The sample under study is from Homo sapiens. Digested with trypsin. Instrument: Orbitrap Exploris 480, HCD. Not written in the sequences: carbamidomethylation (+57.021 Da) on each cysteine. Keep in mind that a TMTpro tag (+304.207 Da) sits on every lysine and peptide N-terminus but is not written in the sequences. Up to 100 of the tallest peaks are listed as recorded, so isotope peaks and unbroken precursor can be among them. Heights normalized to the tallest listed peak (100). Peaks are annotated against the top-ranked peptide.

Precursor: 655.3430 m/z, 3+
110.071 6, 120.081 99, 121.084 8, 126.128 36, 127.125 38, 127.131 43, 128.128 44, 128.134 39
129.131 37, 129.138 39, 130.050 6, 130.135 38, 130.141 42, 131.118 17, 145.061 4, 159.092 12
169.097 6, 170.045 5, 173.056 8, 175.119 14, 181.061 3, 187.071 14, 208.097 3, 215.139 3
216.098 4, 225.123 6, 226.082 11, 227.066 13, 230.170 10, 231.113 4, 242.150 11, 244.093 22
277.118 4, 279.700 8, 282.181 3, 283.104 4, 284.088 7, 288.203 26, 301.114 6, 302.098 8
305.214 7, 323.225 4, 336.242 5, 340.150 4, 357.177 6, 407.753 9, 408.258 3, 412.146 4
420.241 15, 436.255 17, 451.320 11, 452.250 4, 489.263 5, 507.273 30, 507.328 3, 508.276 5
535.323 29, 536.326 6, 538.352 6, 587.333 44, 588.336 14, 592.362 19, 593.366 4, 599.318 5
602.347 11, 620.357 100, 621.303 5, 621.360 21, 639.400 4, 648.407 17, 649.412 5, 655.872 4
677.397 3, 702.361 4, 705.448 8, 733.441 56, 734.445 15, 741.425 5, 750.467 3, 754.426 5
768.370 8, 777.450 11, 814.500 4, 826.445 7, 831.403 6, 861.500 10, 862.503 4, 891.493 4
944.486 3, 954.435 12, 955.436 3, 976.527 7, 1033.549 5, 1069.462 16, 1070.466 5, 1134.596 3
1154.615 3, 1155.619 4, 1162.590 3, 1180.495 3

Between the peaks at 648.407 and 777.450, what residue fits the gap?
The interval measures 129.043 and matches glutamate (E), residue mass 129.043.

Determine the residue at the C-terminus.
Arginine, R.

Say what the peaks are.
175.119 y(1) +R; 587.333 y(5); 702.361 y(6) +D; 831.403 y(7) +E; 944.486 y(8) +L; 436.255 b(1) +M; 535.323 b(2) +V; 648.407 b(3) +I; 777.450 b(4) +E; 891.493 b(5) +N; 507.328 a(2); 305.214 tag ion; 126.128 tag reporter; 127.125 tag reporter; 127.131 tag reporter; 128.128 tag reporter; 128.134 tag reporter; 129.131 tag reporter; 129.138 tag reporter; 130.135 tag reporter; 130.141 tag reporter; 536.326 b(2) 13C; 588.336 y(5) 13C; 649.412 b(3) 13C

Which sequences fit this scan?
MVIENELEDPAIMR
Posterior probability: 0.99
Not ruled out: none

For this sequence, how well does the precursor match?
That is an error of -0.4 ppm, since the calculated m/z is 655.3433.

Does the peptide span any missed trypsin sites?
No site was missed.